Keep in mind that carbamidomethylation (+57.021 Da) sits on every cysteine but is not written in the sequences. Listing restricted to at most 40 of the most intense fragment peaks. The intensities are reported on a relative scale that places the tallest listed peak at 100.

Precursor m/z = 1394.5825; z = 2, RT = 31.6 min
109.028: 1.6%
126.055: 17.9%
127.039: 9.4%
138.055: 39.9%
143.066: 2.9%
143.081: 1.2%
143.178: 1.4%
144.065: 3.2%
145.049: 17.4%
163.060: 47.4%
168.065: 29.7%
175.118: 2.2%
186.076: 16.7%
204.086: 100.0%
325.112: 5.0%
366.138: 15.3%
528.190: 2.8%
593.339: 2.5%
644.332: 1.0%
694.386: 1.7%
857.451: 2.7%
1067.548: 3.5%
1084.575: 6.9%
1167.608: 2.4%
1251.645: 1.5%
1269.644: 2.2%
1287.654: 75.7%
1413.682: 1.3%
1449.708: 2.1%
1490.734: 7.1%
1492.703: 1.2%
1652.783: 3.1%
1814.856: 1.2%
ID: LN[Glycan:HexNAc2Hex8]YTGTFIR isolated at M+1
Match confidence: fairly confident, 90%
Other possibilities: none found
Mods: an N-glycan of composition HexNAc2Hex8 on N2
Molecular formula: C114H183N15O64
Theoretical neutral mass: 2786.1526 Da
Matched intensity: 72%
Bonds covered: 4 of 8
Measured neutral mass: 2787.150 Da (M+1 peak)
Residues the ladder does not order: L1-N2, G5-I8
Fragment assignments:
m/z 175.118: y1
m/z 593.339: y5
m/z 694.386: y6
m/z 857.451: y7
m/z 138.055: HexNAc fragment oxonium
m/z 144.065: HexNAc fragment oxonium
m/z 168.065: HexNAc-2H2O oxonium
m/z 186.076: HexNAc-H2O oxonium
m/z 204.086: HexNAc oxonium
m/z 366.138: HexHexNAc oxonium
m/z 528.190: Hex2HexNAc oxonium
m/z 644.332: Y1^2+
m/z 1084.575: Y0
m/z 1287.654: Y1
m/z 1490.734: Y2
m/z 1652.783: Y3
m/z 1814.856: Y4

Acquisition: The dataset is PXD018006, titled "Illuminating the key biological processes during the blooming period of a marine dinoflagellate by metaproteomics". Organism of origin: Prorocentrum donghaiense. Metaproteomic comparison of field-collected cells of the bloom-forming marine dinoflagellate Prorocentrum donghaiense at non-bloom, mid-bloom and late-bloom stages, asking how high biomass growth is sustained under low CO2 and inorganic nutrients. The deposited runs appear to be high-pH fractions of peptide samples. Trypsin digestion, Strata-X C18 desalting, high-pH reversed-phase fractionation into 10 fractions, each analysed twice by nano-LC-MS/MS on a Q Exactive HF, data-dependent top-30 acquisition, label-free. Sample details: material: cells (field phytoplankton); setting: coastal sea, dinoflagellate bloom area; extract: tryptic peptides, high-pH reversed-phase fraction. Enzyme: trypsin. Instrument: Q Exactive HF; fragmentation: HCD.